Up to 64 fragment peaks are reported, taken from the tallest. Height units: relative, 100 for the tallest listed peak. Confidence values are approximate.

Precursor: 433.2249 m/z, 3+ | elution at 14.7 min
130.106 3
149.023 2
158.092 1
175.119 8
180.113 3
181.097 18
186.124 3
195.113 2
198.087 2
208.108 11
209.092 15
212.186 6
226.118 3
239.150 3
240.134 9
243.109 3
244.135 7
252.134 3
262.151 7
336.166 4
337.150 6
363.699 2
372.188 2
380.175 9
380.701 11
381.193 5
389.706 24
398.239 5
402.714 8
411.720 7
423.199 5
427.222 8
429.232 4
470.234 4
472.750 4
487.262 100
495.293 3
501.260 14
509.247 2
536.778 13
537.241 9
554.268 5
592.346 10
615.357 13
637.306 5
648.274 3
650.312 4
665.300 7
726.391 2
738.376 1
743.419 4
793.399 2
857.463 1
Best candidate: QPAGSNQKPQSR
Probability correct: 99%
Other contenders: none
PTMs: none | Theoretical neutral mass: 1296.6535 Da | Precursor error: -0.5 ppm | Intensity explained: 62% | Cleavages seen: 9 of 11 | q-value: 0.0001
Marked peaks:
487.262	y4
209.092	b2-17
501.260	y9^2
615.357	y5
536.778	y10^2
208.108	b2-18
537.241	b6-18
175.119	y1
427.222	precursor-18^3
262.151	y2
244.135	y4^2
665.300	b7-18
337.150	b4-17
423.199	b5-18
472.750	y8^2
470.234	y4-17
743.419	y6
336.166	b4-18
429.232	y7^2
243.109	internal-NQ
226.118	b2
363.699	y6-17^2
726.391	y6-17
793.399	b8-18
158.092	y1-17
857.463	y7

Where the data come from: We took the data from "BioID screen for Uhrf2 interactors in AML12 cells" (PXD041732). The origin of the sample is Mus musculus. Sample details: strain: AML12; material: hepatocyte cell line cells; genotype: doxycycline-inducible Uhrf2-BioID; treatment: doxycycline + MG-132; dose: doxycycline 10 ug/ml, MG-132 5 uM; medium: DMEM, 10% FBS, 1% penicillin/streptomycin, 50 uM biotin; extract: streptavidin pull-down of biotinylated proteins. The proteins had been digested by trypsin. For these measurements the instrument was Q Exactive HF.